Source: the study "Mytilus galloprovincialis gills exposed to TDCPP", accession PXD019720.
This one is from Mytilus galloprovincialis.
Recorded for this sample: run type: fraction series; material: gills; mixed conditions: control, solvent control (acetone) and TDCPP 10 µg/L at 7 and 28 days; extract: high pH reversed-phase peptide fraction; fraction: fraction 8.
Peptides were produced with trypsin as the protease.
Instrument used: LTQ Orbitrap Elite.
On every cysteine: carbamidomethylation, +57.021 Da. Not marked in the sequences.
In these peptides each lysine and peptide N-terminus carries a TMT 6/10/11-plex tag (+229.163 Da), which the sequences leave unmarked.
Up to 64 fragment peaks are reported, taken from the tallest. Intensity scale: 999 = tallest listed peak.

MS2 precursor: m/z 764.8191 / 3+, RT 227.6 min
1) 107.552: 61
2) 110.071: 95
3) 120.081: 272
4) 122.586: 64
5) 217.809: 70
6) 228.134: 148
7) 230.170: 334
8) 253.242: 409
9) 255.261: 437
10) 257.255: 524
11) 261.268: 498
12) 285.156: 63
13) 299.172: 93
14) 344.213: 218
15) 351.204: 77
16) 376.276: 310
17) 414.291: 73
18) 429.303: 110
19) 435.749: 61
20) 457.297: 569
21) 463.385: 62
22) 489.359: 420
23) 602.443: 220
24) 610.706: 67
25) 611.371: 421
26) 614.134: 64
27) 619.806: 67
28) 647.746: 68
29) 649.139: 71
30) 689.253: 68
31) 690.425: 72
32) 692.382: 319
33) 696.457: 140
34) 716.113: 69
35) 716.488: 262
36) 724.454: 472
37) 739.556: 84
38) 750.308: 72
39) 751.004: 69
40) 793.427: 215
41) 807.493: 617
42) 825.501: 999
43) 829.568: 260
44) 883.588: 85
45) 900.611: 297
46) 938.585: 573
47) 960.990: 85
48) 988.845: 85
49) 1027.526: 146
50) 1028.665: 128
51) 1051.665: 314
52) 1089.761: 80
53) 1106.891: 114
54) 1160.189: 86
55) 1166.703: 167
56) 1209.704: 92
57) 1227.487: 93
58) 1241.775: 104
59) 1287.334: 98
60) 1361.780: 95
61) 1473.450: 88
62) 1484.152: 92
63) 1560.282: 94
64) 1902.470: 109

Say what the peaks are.
228.134 [int. IN], 230.170 [whole tag], 299.172 [int. VQA], 344.213 [b1], 376.276 [y1], 429.303 [a2], 457.297 [b2], 489.359 [y2], 602.443 [y3], 611.371 [b4], 696.457 [a5], 716.488 [y4], 724.454 [b5], 807.493 [b6-18], 825.501 [b6], 829.568 [y5], 883.588 [y6-17], 900.611 [y6], 938.585 [b7], 1028.665 [y7], 1051.665 [b8], 1241.775 [y9]

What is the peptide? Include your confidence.
NIPGITLINVQALNLLK
Match confidence: 99%